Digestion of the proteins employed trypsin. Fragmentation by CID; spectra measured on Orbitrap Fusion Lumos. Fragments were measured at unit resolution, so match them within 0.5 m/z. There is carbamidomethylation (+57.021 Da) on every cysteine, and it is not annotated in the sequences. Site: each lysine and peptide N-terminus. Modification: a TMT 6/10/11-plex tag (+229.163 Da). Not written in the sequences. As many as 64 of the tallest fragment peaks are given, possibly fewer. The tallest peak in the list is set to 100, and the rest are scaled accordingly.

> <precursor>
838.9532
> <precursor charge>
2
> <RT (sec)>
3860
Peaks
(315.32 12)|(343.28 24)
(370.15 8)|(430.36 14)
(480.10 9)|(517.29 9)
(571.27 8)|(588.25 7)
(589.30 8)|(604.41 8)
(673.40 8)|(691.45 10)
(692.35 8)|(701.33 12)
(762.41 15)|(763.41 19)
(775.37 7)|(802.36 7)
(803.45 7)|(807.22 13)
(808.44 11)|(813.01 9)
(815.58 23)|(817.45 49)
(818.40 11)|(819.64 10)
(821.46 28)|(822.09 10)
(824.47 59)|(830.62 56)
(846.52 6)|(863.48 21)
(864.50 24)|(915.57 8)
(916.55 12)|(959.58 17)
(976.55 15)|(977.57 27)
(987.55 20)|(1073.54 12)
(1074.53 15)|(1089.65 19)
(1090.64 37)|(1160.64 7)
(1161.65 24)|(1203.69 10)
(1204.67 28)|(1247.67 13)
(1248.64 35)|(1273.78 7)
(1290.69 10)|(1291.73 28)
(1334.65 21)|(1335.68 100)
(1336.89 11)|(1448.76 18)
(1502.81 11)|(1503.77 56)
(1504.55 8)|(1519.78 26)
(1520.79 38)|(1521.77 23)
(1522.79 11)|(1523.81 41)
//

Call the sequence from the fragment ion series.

Precursor m/z = 838.9532, charge = 2+, neutral mass = 1675.892 Da.

y ions read from the C-terminal end; the starting point is water plus a proton (19.018):
y(n) 588.25: +569.23 = an open gap
y(n) 701.33: +113.08 = L/I
y(n) 915.57: +214.24 = a gap that fits D + V, or L/I + T (order open)
y(n) 1073.54: +157.97 = a gap that fits A + S, or G + T (order open)
y(n) 1160.64: +87.10 = S
y(n) 1247.67: +87.03 = S
y(n) 1334.65: +86.98 = S
Step from the last y ion to MH+: 342.25 = L/I with the terminal +229.16

The b ions, taken from the N-terminus, build up from a proton (1.007):
b1 343.28: +342.27 = L/I with the terminal +229.16
b2 430.36: +87.08 = S
b3 517.29: +86.93 = S
b4 604.41: +87.12 = S
b5 691.45: +87.04 = S
b6 762.41: +70.96 = A
b7 863.48: +101.07 = T
b8 976.55: +113.07 = L/I
b9 1089.65: +113.10 = L/I
b10 1203.69: +114.04 = N
b11 1290.69: +87.00 = S
b13 1502.81: +212.12 = a gap that fits D + P, or L/I + V (order open)
Remainder from the last b ion to MH+ minus water: 156.08 = R

These steps get as far as LSSSSATLLNS{212.12}R, leaving the gaps open. L stands for leucine or isoleucine, which have the same mass.

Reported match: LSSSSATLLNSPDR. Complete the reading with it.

212.12 = PD (calculated 212.080)
Peptide mass: 1675.894 Da (calculated).

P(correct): 99%
Annotation: a1 at 315.32 | b1 at 343.28 | y3-NH3 at 370.15 | b2 at 430.36 | b3 at 517.29 | y5-NH3 at 571.27 | y5 at 588.25 | b4 at 604.41 | b5-H2O at 673.40 | b5 at 691.45 | y6 at 701.33 | b6 at 762.41 | b7-NH3 at 846.52 | b7 at 863.48 | y8 at 915.57 | b8 at 976.55 | y10 at 1073.54 | b9 at 1089.65 | y11 at 1160.64 | b10 at 1203.69 | y12 at 1247.67 | b11-NH3 at 1273.78 | b11 at 1290.69 | y13 at 1334.65 | b13 at 1502.81